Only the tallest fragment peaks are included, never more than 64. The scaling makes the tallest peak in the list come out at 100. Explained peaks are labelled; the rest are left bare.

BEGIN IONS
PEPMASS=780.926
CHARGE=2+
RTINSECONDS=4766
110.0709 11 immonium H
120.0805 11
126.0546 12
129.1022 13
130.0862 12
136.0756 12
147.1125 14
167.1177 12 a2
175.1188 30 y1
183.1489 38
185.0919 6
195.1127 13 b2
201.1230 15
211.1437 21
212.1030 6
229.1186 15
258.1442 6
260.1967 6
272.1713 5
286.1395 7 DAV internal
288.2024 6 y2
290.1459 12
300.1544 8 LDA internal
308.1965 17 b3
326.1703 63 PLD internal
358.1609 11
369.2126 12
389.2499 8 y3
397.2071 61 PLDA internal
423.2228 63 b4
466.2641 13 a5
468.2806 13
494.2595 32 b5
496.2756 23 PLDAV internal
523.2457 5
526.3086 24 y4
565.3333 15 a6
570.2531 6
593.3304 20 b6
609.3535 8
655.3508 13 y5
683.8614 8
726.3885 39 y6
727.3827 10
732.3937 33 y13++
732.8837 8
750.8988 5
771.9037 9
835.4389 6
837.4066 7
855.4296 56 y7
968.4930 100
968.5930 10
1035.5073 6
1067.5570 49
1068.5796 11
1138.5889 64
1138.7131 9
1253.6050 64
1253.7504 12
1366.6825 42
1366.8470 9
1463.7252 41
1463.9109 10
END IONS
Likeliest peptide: PPLDAVIEAEHTLR [0.99]
PTMs: none | Molecular formula: C69H113N19O22 | Taxon: Homo sapiens | Neutral mass: 1559.837 Da | Order not fixed by the main ion series: none

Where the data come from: Source species: Homo sapiens. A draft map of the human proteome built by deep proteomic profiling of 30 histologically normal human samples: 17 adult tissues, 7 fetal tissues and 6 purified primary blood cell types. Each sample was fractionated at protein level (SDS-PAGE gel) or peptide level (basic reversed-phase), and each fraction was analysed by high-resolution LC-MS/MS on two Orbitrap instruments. Recorded for this sample: clinical group: histologically normal; time: adult; material: CD8+ T cells; extract: basic reversed-phase peptide fractionation; method: basic reversed-phase fractionation, LTQ Orbitrap Elite; fraction: 11. Fragmentation mode: HCD.